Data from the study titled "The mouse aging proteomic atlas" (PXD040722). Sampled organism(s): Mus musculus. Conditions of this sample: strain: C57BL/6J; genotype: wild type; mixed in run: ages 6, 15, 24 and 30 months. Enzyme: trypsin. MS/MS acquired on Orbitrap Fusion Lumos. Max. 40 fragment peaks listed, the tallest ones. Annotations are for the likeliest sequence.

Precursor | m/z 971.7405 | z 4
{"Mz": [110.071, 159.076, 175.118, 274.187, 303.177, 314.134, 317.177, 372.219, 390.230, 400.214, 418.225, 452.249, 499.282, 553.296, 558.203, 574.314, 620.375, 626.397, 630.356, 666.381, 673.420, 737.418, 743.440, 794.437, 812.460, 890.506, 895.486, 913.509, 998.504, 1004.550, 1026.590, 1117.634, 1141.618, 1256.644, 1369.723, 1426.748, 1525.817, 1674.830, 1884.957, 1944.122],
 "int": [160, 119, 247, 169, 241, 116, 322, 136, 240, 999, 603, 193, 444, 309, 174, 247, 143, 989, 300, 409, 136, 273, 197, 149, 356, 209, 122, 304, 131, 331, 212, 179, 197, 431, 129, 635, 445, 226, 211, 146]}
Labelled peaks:
immonium H	110.071
y1	175.118
y2	274.187
int. DTP	314.134
y6++	372.219
b1	452.249
b2	553.296
int. PSEED	558.203
y5	630.356
b3	666.381
b4-CH4SO	673.420
b4	737.418
y6	743.440
b5	794.437
y7	890.506
b6	895.486
y8	1004.550
y9	1117.634
y14	1674.830
y16	1884.957
Match: [+304.2071]-M[+15.9949]TIAGTTDTPTDVTHHPIPSEEDINFILNEVR
Match confidence: 90%
Theoretical neutral mass: 3882.9270 Da; Error: +1.5 ppm; Explained intensity: 37%; Cleavages seen: 15 of 31; Source protein: Glycerol-3-phosphate dehydrogenase, mitochondrial (Gpd2, Q64521); Neutral mass: 3882.933 Da; Residues the ladder does not order: T7-H16, P17-I18, P19-D23, L28-E30